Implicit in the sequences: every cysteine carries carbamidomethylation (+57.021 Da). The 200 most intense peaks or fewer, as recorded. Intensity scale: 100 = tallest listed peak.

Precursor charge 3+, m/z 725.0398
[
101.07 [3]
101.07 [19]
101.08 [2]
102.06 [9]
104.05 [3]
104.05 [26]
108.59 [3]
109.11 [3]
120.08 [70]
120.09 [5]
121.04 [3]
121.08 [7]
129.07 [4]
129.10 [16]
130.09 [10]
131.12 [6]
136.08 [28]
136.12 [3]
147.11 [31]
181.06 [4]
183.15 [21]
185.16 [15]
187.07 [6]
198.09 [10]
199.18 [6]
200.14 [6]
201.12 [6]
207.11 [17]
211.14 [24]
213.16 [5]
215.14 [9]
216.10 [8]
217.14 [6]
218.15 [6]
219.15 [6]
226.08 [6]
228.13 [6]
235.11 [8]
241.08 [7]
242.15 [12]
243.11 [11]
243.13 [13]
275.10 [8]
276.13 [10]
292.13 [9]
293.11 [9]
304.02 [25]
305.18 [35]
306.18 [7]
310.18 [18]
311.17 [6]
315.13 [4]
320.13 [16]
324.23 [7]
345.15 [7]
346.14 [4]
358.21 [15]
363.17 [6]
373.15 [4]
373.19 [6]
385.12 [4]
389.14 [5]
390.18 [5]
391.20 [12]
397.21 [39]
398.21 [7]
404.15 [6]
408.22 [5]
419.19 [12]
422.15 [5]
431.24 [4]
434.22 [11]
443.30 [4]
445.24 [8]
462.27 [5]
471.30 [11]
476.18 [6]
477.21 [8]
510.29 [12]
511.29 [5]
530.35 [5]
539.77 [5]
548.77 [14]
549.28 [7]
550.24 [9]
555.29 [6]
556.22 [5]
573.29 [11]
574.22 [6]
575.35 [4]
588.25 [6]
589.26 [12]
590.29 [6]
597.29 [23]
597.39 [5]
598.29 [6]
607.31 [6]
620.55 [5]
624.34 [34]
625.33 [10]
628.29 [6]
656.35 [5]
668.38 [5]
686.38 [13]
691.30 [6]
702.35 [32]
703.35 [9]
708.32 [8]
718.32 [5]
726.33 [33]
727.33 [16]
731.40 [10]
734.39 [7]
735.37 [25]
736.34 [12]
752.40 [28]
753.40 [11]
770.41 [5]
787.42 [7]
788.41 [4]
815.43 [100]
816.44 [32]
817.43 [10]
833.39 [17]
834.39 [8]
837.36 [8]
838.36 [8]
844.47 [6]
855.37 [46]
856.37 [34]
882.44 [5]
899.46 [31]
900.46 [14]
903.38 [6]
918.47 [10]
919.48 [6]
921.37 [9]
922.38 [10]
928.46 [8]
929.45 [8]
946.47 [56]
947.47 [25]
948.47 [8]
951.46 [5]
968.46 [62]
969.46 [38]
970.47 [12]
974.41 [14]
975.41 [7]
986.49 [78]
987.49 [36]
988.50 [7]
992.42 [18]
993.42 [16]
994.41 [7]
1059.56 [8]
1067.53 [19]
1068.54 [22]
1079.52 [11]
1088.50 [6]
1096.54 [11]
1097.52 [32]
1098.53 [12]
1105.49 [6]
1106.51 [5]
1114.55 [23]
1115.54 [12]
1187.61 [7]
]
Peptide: LPLFSQEMLQSFQNLSYK
Certainty: firm, 99%
Formula: C100H153N23O29S; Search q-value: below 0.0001; Protein's organism: Helicobacter cinaedi; Residues the ladder does not order: L1-P2, S5-Q6
Ions assigned:
101.07	immonium Q
102.06	immonium E
104.05	immonium M
120.08	immonium F
121.08	immonium F iso1
129.10	y1-18
130.09	y1-17
136.08	immonium Y
147.11	y1
183.15	a2
198.09	internal-SQ-18
200.14	internal-NL-28
201.12	internal-LS
207.11	internal-FS-28
211.14	b2
216.10	internal-SQ
228.13	internal-NL
235.11	internal-FS
242.15	internal-LQ
243.11	internal-QN
276.13	internal-FQ
310.18	y2
324.23	b3
358.21	internal-PLF
363.17	internal-FSQ
373.19	internal-MLQ
390.18	internal-FQN
397.21	y3
443.30	a4
471.30	b4
476.18	internal-SQEM
477.21	internal-SFQN
510.29	y4
511.29	y4 iso1
548.77	y9-18^2
607.31	y5-17
624.34	y5
668.38	b6-18
686.38	b6
702.35	internal-PLFSQE
703.35	internal-PLFSQE iso1
734.39	y6-18
735.37	y6-17
752.40	y6
753.40	y6 iso1
815.43	b7
816.44	b7 iso1
817.43	b7 iso2
882.44	y7-17
899.46	y7
900.46	y7 iso1
918.47	a8
919.48	a8 iso1
928.46	b8-18
929.45	b8-17
946.47	b8
947.47	b8 iso1
948.47	b8 iso2
986.49	y8
987.49	y8 iso1
988.50	y8 iso2
1059.56	b9
1096.54	y9-18
1097.52	y9-17
1098.53	y9-17 iso1
1114.55	y9
1115.54	y9 iso1
1187.61	b10

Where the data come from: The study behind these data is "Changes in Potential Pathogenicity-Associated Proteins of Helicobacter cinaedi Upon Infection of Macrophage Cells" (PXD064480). The sample was taken from Helicobacter cinaedi CCUG 18818 = ATCC BAA-847. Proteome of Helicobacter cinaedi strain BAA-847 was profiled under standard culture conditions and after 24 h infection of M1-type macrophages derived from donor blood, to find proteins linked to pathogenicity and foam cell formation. Recorded for this sample: strain: ATCC BAA-847. enzyme=trypsin. Data were collected on Q Exactive HF.